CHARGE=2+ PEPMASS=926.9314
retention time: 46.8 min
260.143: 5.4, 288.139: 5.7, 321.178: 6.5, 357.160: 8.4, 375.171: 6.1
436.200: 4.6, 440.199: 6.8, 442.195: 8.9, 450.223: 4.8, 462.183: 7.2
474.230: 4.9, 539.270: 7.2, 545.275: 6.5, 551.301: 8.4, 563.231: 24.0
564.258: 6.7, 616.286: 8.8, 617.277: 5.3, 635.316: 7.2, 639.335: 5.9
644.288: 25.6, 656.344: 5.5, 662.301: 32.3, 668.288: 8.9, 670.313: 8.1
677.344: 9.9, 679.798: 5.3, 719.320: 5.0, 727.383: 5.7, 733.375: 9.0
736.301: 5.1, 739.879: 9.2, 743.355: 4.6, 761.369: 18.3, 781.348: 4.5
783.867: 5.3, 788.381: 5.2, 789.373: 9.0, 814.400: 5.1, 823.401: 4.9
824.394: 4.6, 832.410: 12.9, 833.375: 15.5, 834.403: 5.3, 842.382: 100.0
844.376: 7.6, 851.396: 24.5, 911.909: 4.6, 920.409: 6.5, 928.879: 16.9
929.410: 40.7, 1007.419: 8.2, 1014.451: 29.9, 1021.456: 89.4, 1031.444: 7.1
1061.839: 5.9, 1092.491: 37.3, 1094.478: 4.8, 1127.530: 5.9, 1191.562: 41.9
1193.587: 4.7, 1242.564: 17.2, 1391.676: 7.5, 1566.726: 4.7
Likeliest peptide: C[Propionamide]IC[Propionamide]TVVAPQQTMC[Propionamide]SR - 0.99
Modifications: propionamide on C1, propionamide on C3 and propionamide on C13 | Calculated mass: 1851.8464 Da | Cleavages seen: 8 of 14 | Protein match: Noelin (OLFM1, Q99784) | Residues: 73-87 | Order not fixed by the main ion series: C1-I2, P8-Q10, T11-M12, C13-R15
Assignments:
436.200  y3+
668.288  y5+
1021.456  y8+
1092.491  y9+
1191.562  y10+
1391.676  y12+
288.139  b2+
462.183  b3+
563.231  b4+
662.301  b5+
761.369  b6+
832.410  b7+
644.288  b5-H2O+
743.355  b6-H2O+
814.400  b7-H2O+
260.143  a2+
733.375  a6+
357.160  int. C[Propionamide]TV-H2O
375.171  int. C[Propionamide]TV

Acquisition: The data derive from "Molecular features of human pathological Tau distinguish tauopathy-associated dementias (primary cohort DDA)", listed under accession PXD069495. Derived from Homo sapiens. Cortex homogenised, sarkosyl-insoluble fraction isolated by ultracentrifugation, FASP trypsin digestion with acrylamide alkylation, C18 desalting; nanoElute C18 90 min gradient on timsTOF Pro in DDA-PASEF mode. The sample: material: cerebral cortex; clinical group: Alzheimer disease; extract: sarkosyl-insoluble fraction. enzyme=trypsin. Tandem mass spectra were obtained on timsTOF Pro.